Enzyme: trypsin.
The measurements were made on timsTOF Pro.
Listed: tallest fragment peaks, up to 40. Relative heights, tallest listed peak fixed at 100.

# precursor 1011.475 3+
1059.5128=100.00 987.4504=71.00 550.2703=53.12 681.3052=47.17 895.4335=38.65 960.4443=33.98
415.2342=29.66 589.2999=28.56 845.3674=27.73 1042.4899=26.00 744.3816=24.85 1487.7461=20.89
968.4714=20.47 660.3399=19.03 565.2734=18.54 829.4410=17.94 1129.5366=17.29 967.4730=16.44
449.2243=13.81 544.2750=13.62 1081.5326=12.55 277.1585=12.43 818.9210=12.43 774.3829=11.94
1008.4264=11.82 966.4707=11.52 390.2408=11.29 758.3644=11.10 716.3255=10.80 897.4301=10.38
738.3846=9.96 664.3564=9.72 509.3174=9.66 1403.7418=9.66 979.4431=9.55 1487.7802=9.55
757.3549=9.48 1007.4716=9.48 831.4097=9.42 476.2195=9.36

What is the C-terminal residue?
Lysine (K)

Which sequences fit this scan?
M[Oxidation]NTLLANGEVPGLFEGDEYATLMTQC[Propionamide]K (99%)

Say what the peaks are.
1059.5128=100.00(b10) 987.4504=71.00(y17^2) 550.2703=53.12(y4) 681.3052=47.17(y5) 895.4335=38.65(y7) 960.4443=33.98(b9)
415.2342=29.66(int(PGLF)) 589.2999=28.56(b5) 845.3674=27.73(y14-NH3^2) 1042.4899=26.00(b10-NH3) 744.3816=24.85(none) 1487.7461=20.89(none)
968.4714=20.47(none) 660.3399=19.03(b6) 565.2734=18.54(y9^2) 829.4410=17.94(none) 1129.5366=17.29(y9) 967.4730=16.44(none)
449.2243=13.81(y3) 544.2750=13.62(int(PGLFE)) 1081.5326=12.55(none) 277.1585=12.43(none) 818.9210=12.43(none) 774.3829=11.94(b7)
1008.4264=11.82(none) 966.4707=11.52(y8) 390.2408=11.29(none) 758.3644=11.10(none) 716.3255=10.80(none) 897.4301=10.38(none)
738.3846=9.96(none) 664.3564=9.72(none) 509.3174=9.66(none) 1403.7418=9.66(none) 979.4431=9.55(none) 1487.7802=9.55(none)
757.3549=9.48(b7-NH3) 1007.4716=9.48(none) 831.4097=9.42(b8) 476.2195=9.36(b4)

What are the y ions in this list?
y3, y4, y5, y7, y8, y9 and y17.

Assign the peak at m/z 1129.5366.
m/z 1129.5366 is labelled y9, which refers to the last 9 residues (YATLMTQCK), charge 1+.

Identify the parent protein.
Cytoplasmic dynein 1 heavy chain 1 (DYNC1H1, Q14204), residues 3008 to 3034.